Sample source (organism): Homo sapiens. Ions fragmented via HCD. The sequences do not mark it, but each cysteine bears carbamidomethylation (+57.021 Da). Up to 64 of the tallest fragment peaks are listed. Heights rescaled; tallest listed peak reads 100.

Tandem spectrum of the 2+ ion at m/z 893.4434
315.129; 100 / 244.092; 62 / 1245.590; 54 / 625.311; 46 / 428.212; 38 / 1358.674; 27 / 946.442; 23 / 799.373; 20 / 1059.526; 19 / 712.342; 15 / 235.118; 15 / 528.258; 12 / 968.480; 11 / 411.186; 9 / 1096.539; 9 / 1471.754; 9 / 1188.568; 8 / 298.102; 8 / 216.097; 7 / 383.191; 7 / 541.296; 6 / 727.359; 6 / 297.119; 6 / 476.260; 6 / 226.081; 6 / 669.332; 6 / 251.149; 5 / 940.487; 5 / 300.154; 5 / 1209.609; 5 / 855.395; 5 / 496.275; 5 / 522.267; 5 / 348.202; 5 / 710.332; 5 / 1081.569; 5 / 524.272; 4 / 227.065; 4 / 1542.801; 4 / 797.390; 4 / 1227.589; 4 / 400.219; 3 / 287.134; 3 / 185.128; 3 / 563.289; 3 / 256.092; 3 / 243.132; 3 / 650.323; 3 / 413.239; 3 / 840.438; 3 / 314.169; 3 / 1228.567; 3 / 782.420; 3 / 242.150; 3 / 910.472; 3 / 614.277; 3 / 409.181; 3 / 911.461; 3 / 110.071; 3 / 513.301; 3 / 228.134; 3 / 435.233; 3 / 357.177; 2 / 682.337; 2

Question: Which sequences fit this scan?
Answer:
- NEALLGELFSSPHLQM (confidence 99%)

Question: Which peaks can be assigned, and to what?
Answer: 528.258: y_4, 625.311: y_5, 712.342: y_6, 799.373: y_7, 946.442: y_8, 1059.526: y_9, 1188.568: y_10, 1245.590: y_11, 1358.674: y_12, 1471.754: y_13, 1542.801: y_14, 244.092: b_2, 315.129: b_3, 428.212: b_4, 541.296: b_5, 727.359: b_7, 840.438: b_8, 1227.589: y_11-H2O, 1228.567: y_11-NH3, 226.081: b_2-H2O, 227.065: b_2-NH3, 297.119: b_3-H2O, 298.102: b_3-NH3, 411.186: b_4-NH3, 524.272: b_5-NH3, 710.332: b_7-NH3, 216.097: a_2, 287.134: a_3, 400.219: a_4, 513.301: a_5, 185.128: internal AL, 235.118: internal PH, 242.150: internal LQ, 243.132: internal EL, 251.149: internal HL, 300.154: internal LGE, 314.169: internal EAL, 348.202: internal PHL, 409.181: internal SSPH, 413.239: internal LLGE, 435.233: internal SPHL, 476.260: internal PHLQ, 110.071: Imm-H

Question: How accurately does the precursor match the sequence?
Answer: The expected m/z is 893.4456, making the error -2.5 ppm.